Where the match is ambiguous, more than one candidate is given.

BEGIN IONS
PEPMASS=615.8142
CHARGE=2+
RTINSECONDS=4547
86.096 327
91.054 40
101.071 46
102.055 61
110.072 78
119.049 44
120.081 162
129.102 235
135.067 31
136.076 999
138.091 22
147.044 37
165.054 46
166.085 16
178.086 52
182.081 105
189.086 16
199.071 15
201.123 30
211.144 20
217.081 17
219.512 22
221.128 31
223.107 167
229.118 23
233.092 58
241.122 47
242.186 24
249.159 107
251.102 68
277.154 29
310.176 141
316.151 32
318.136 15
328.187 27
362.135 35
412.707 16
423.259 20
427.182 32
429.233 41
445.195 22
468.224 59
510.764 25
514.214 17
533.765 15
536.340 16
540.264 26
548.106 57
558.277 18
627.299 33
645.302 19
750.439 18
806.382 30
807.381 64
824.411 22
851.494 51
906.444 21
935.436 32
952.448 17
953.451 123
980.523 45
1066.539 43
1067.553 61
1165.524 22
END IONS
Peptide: YSETVDLIKY, probability 99%
Elemental formula: C57H87N11O19
Precursor mass error: -3.3 ppm
Bonds covered: 8 of 9
Protein's organism: Homo sapiens
Labelled peaks: 86.096 imm L/I, 102.055 imm E, 136.076 imm Y, 182.081 y1, 189.086 internal-SE-CO, 199.071 internal-SE-H2O, 201.123 internal-TV, 217.081 internal-SE, 223.107 a2, 229.118 internal-DL, 233.092 b2-H2O, 242.186 internal-IK, 251.102 b2, 310.176 y2, 316.151 internal-TVD, 328.187 internal-VDL, 362.135 b3-H2O, 423.259 y3, 429.233 internal-TVDL, 445.195 internal-ETVD, 536.340 y4, 750.439 y6, 851.494 y7, 980.523 y8, 1067.553 y9

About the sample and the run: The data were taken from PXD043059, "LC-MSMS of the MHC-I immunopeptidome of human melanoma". The sample under study is from Homo sapiens. Sample conditions: extract: MHC class I immunoprecipitated peptides. Digestion enzyme: none used. Instrument | orbitrap.